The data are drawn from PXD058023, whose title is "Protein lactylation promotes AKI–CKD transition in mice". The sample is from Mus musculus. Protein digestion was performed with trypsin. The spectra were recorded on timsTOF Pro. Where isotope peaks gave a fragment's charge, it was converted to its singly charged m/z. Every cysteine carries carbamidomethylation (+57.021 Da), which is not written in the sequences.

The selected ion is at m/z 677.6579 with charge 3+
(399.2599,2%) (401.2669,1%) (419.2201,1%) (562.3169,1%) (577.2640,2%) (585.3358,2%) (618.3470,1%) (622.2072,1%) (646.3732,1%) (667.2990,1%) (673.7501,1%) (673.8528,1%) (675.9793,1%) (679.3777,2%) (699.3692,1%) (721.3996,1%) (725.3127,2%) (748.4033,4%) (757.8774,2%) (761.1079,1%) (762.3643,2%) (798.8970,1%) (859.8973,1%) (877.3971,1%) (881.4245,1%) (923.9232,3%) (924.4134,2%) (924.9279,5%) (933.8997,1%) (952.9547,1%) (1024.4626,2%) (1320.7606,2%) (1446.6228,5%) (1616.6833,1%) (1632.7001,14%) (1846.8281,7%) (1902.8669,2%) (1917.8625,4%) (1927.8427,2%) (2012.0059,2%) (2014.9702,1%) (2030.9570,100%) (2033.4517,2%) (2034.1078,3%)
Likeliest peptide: LAK(hib)WYMQFDDDEKQK
Est. probability: 90%
Next best: nothing close
Modifications: hydroxyisobutyrylation on K3 | Chemical formula: C92H135N21O29S | Monoisotopic mass: 2029.9455 Da | Error: +3.1 ppm | Matched intensity: 75% | Backbone bonds with an ion: 8 of 14 | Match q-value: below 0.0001 | Species: Mus musculus | Neutral mass: 2029.952 Da
Peaks accounted for: 762.3643 y6 | 877.3971 y7 | 1024.4626 y8 | 1446.6228 y11 | 1632.7001 y12 | 1846.8281 y13 | 923.9232 y13++ | 1917.8625 y14 | 399.2599 b3 | 585.3358 b4 | 748.4033 b5 | 2030.9570 precursor